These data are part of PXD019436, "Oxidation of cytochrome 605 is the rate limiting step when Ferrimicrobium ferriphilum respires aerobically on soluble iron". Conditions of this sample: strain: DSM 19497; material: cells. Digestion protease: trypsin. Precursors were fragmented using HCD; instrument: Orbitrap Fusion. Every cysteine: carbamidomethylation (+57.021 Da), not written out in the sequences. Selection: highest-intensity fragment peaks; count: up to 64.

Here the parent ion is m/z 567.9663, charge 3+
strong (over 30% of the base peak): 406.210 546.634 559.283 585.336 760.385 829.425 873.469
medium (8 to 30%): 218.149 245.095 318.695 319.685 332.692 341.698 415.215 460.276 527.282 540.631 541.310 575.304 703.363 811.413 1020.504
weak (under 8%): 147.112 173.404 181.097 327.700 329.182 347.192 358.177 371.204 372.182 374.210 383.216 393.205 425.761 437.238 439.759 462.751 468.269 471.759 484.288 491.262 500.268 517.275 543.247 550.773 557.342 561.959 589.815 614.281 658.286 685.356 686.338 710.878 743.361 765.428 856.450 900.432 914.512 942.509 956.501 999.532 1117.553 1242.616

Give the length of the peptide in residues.
15 residues.

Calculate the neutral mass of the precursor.
The expression (m/z − 1.00728) × 3 evaluates to 1700.877 Da.

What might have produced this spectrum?
VRDLTPM[Oxidation]IGQDIEAK
ID confidence: near certain

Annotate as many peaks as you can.
- 147.112: y1
- 218.149: y2
- 245.095: int. PM[Oxidation]
- 329.182: y3-H2O
- 332.692: b6-H2O 2+
- 341.698: b6 2+
- 347.192: y3
- 358.177: int. PM[Oxidation]I
- 371.204: b3
- 372.182: y7-NH3 2+
- 406.210: b7-H2O 2+
- 415.215: b7 2+
- 437.238: y8 2+
- 460.276: y4
- 462.751: b8-H2O 2+
- 471.759: b8 2+
- 484.288: b4
- 491.262: b9-H2O 2+
- 500.268: b9 2+
- 527.282: y10-CH4SO 2+
- 546.634: prec-CH4SO 3+
- 550.773: y10-NH3 2+
- 557.342: a5
- 559.283: y10 2+
- 561.959: prec-H2O 3+
- 575.304: y5
- 585.336: b5
- 658.286: int. PM[Oxidation]IGQD
- 685.356: y6-H2O
- 686.338: y6-NH3
- 703.363: y6
- 743.361: y7-NH3
- 760.385: y7
- 765.428: b7-CH4SO
- 811.413: b7-H2O
- 829.425: b7
- 856.450: y8-NH3
- 873.469: y8
- 914.512: a8
- 942.509: b8
- 956.501: y9-CH4SO
- 999.532: b9
- 1020.504: y9
- 1117.553: y10
- 1242.616: b11

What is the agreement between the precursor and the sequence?
Error +0.2 ppm vs. calculated m/z 567.9662.

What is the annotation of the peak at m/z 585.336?
The peak at m/z 585.336 is the ion b5, which here means the first 5 residues (VRDLT), charge 1+.

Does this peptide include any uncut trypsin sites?
1; cleavage was missed after R2.

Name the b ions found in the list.
b3, b4, b5, b6, b7, b8, b9 and b11.